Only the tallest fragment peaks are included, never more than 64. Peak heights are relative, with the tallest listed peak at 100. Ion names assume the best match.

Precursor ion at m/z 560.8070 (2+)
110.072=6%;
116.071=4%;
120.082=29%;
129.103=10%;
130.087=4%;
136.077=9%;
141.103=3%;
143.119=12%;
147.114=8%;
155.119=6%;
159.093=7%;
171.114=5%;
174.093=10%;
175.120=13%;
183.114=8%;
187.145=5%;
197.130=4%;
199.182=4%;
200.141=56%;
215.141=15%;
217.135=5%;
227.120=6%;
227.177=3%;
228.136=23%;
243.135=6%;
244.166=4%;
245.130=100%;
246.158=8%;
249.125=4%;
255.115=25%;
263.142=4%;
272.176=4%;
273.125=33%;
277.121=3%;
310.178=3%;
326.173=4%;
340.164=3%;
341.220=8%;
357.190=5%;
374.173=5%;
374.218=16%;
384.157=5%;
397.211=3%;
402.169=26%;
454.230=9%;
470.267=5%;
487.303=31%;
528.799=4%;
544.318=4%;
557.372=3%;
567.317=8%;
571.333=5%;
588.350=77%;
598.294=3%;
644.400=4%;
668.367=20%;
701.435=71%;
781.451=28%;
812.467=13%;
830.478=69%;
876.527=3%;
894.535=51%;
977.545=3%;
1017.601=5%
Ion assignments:
y5 588.35
y6 701.44
y7 830.48
b2-H2O 273.13
y4 487.30
immonium F 120.08
b3-H2O 402.17
y3 374.22
internal LT 215.14
y1 175.12
y7-H2O 812.47
y2 246.16
internal EL 243.14
internal LT-CO 187.15
y3-NH3 357.19
a2 263.14
internal FE-CO 249.13
internal LT-H2O 197.13
a1 116.07
internal FE 277.12
y8 977.55
What it could be:
- [Acetyl]-TFELTLQAR (very strong)
Mods: acetylation on the N-terminus
Chemical formula: C50H81N13O16
Precursor error: +6.3 ppm
Matched intensity: 47%
Backbone bonds with an ion: 8 of 8
Neutral mass: 1119.599 Da

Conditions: organism=Homo sapiens. Proteins were subjected to digestion with trypsin. Fragmentation: HCD.